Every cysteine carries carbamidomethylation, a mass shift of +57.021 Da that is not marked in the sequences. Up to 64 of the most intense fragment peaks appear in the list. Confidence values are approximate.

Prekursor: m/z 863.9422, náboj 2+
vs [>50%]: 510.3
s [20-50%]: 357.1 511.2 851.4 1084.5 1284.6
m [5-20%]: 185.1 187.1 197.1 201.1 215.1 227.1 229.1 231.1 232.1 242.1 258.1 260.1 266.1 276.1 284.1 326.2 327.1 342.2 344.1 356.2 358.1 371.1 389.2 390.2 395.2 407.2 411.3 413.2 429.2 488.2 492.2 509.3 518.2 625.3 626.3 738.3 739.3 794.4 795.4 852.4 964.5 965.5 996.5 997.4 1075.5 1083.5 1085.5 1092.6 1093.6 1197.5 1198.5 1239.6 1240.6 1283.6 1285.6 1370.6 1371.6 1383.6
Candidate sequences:
1) VEQMFQILLDPEEK[Label:13C(6)15N(2)], confident
Theoretical neutral mass: 1725.8739 Da
Mass error: -2.3 ppm
Share of listed intensity explained: 56%
Source protein: Protein unc-45 homolog A (UNC45A, Q9H3U1)
Location: 153-166
Peaks accounted for:
284.1	y2
413.2	y3
510.3	y4
625.3	y5
738.3	y6
851.4	y7
964.5	y8
1092.6	y9
1239.6	y10
1370.6	y11
229.1	b2
357.1	b3
488.2	b4
266.1	y2-H2O
395.2	y3-H2O
492.2	y4-H2O
1075.5	y9-NH3
1084.5	b9-H2O
201.1	a2
358.1	b3 13C
511.2	y4 13C
626.3	y5 13C
739.3	y6 13C
852.4	y7 13C
965.5	y8 13C
1085.5	b9-H2O 13C
1371.6	y11 13C

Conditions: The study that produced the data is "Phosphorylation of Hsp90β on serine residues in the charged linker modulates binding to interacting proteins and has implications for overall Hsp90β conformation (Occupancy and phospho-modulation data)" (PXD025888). The material is from Homo sapiens. Instrument of acquisition: Orbitrap Fusion. Expect fragment mass errors of up to 0.5 m/z.